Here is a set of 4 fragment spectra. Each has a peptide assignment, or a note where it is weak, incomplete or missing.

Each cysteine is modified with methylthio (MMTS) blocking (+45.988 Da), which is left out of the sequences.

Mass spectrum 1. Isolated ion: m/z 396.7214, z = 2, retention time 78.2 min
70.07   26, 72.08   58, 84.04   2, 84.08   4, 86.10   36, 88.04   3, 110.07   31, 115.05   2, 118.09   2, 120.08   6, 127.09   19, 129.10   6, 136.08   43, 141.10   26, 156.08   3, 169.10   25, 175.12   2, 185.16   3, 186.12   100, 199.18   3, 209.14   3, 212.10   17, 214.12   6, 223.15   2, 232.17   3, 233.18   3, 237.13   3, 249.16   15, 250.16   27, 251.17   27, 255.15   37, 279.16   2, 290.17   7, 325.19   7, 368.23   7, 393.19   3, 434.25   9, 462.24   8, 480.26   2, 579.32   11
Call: NVPNLHV
Certainty: low, 50%
Other possibilities: anything else, low, 50%
Fragment assignments:
70.07: imm P
72.08: imm V
86.10: imm L/I
110.07: imm H
118.09: y1
186.12: a2
212.10: internal PN
214.12: b2
237.13: y2-H2O
255.15: y2
290.17: y5 2+
325.19: internal PNL
368.23: y3
462.24: internal PNLH
579.32: y5

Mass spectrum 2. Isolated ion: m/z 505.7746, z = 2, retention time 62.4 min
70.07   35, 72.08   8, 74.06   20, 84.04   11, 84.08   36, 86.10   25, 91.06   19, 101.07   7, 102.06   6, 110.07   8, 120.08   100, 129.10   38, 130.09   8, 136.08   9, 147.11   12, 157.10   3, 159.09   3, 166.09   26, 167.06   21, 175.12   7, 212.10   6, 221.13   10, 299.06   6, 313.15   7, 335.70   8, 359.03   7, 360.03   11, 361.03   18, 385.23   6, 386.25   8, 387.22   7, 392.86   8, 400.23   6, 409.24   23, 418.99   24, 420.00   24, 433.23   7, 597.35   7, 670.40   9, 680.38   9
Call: TKRPNTFF
Certainty: low, 60%
Other possibilities: anything else, low, 40%
Fragment assignments:
70.07: imm P
74.06: a1
84.08: imm K-NH3
120.08: imm F
166.09: y1
313.15: y2
386.25: b3
597.35: b5
680.38: b6-H2O

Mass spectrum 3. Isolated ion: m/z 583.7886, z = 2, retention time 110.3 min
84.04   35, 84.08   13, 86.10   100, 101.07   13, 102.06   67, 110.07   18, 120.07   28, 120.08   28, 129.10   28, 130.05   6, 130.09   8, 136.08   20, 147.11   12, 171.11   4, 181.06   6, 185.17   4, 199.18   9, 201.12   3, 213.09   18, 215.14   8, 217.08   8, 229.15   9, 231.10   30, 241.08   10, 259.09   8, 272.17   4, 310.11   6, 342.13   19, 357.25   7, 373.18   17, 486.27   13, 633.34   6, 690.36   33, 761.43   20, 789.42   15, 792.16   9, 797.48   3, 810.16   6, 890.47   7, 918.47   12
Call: RTDIFGVEET
Certainty: very high, 99%
Elemental formula: C50H79N13O19; Calculated monoisotopic mass: 1165.5615 Da; Bond coverage: 7 of 9; From protein: Splicing factor 3A subunit 1 (SF3A1, Q15459)
Fragment assignments:
84.04: imm E-H2O
86.10: imm L/I
102.06: y1-H2O
120.07: y1
120.08: imm F
217.08: internal TD
231.10: y2-H2O
241.08: internal EE-H2O
259.09: internal EE
373.18: b3
486.27: b4
633.34: b5
690.36: b6
761.43: a7
789.42: b7
890.47: a8
918.47: b8

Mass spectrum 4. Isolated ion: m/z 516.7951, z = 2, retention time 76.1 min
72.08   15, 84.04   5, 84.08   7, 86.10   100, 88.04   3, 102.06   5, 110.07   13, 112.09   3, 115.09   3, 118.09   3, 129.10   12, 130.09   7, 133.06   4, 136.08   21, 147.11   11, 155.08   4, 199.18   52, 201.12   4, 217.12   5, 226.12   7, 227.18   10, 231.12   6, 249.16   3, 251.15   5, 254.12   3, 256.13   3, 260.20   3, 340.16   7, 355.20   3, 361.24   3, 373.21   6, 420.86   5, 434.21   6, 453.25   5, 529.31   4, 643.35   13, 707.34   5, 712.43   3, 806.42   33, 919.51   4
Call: LLYNRPGTV
Certainty: very high, 99%
Elemental formula: C47H77N13O13; Calculated monoisotopic mass: 1031.5764 Da; Bond coverage: 6 of 8; From protein: Protein DEK (DEK, P35659)
Fragment assignments:
72.08: imm V
86.10: imm L/I
112.09: imm R-NH3
118.09: y1
136.08: imm Y
155.08: internal PG
199.18: a2
201.12: y2-H2O
227.18: b2
256.13: internal PGT
355.20: y4-H2O
373.21: y4
434.21: internal YNR
529.31: y5
643.35: y6
806.42: y7
919.51: y8

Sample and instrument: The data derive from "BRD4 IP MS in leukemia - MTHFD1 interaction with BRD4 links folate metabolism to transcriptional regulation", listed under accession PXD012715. The biological material was derived from Homo sapiens. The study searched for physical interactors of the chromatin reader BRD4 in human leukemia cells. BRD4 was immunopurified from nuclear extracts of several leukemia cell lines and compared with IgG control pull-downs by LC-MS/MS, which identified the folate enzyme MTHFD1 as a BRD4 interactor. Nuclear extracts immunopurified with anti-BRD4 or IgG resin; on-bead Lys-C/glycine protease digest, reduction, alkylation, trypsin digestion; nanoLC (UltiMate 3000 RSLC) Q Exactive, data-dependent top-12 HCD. Recorded for this sample: material: nuclear extract of leukemia cells; treatment: anti-BRD4 pull-down; extract: BRD4 immunopurification, on-bead digest. Enzyme: trypsin. Setup: Q Exactive, HCD.